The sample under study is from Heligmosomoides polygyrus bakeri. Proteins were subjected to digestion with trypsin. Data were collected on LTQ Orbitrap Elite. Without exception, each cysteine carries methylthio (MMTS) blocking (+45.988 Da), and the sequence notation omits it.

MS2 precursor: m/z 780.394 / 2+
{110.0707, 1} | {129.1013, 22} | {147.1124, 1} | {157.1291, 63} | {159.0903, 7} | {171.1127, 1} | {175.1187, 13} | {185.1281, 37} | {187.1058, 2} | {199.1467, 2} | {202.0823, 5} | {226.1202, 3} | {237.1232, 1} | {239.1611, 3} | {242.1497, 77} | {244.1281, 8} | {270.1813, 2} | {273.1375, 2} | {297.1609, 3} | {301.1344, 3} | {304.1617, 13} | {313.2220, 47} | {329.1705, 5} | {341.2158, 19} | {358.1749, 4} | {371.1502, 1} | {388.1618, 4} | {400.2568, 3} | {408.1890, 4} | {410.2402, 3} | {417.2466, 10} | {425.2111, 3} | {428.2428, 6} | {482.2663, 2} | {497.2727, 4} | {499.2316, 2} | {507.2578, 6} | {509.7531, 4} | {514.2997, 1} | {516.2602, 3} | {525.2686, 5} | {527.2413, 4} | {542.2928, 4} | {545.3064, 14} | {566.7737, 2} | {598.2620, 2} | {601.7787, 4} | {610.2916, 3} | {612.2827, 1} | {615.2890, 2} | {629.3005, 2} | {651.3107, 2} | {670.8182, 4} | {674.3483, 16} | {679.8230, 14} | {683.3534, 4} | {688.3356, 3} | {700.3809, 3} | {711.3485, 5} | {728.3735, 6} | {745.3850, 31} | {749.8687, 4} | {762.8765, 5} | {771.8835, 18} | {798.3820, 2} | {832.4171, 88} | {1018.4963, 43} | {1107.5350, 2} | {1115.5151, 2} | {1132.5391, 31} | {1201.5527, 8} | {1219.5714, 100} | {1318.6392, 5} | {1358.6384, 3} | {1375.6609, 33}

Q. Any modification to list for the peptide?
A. None.

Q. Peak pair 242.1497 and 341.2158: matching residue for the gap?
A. Gap: 99.0661 | Match: valine (V) | Residue mass: 99.0684

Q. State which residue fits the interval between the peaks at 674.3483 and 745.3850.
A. The spacing comes out at 71.0367. That corresponds to alanine (A), residue mass 71.0371.

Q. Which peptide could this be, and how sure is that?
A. AIGVSNWSAEQIER
Probability: 99%

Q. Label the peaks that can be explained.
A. imm(W) at 159.0903 | internal-IG at 171.1127 | y1 at 175.1187 | b2 at 185.1281 | internal-SN at 202.0823 | internal-GVS-H2O at 226.1202 | b3 at 242.1497 | internal-GVS at 244.1281 | internal-IGV at 270.1813 | y2 at 304.1617 | a4 at 313.2220 | b4 at 341.2158 | internal-GVSN at 358.1749 | internal-SNW at 388.1618 | b5-H2O at 410.2402 | y3 at 417.2466 | y8²⁺ at 509.7531 | a6 at 514.2997 | b6-NH3 at 525.2686 | b6 at 542.2928 | y4 at 545.3064 | y9²⁺ at 566.7737 | y10-NH3²⁺ at 601.7787 | y10²⁺ at 610.2916 | y11-NH3²⁺ at 651.3107 | y5 at 674.3483 | y12-NH3²⁺ at 679.8230 | y12²⁺ at 688.3356 | a7 at 700.3809 | b7-NH3 at 711.3485 | b7 at 728.3735 | y6 at 745.3850 | p-NH3²⁺ at 771.8835 | b8-NH3 at 798.3820 | y7 at 832.4171 | y8 at 1018.4963 | y9-NH3 at 1115.5151 | y9 at 1132.5391 | y10-H2O at 1201.5527 | y10 at 1219.5714 | y11 at 1318.6392 | y12-NH3 at 1358.6384 | y12 at 1375.6609